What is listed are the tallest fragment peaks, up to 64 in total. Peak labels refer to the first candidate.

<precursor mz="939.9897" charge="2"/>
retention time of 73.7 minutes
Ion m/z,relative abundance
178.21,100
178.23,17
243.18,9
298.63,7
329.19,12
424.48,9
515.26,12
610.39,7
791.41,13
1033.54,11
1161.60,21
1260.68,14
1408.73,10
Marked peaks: [(329.19, "y3 +GPR"), (515.26, "y5 +GE"), (791.41, "y7 +YL"), (1033.54, "y8 +K(gg)"), (1161.60, "y9 +Q"), (1260.68, "y10 +V")]
Potential peptides:
1) VVGSEFVQK(gg)YLGEGPR, 90%
Modified residues: a diglycine remnant of ubiquitin on K9 | Backbone bonds with an ion: 6 of 15 | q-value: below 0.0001 | From protein: 26S proteasome regulatory subunit 6B (PSMC4, P43686) | Position in protein: 230-245 | Precursor neutral mass: 1877.965 Da | Residues whose order the peaks leave open: V1-F6, Y10-L11, G12-E13, G14-R16

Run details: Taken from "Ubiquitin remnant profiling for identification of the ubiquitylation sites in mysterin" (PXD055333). The origin of the sample is Homo sapiens. Experimental condition: strain: HEK293T; material: cells; extract: K-ε-GG ubiquitin remnant peptide enrichment. Proteins were digested with trypsin. Fragment spectra were generated by HCD and measured on Orbitrap Fusion Lumos.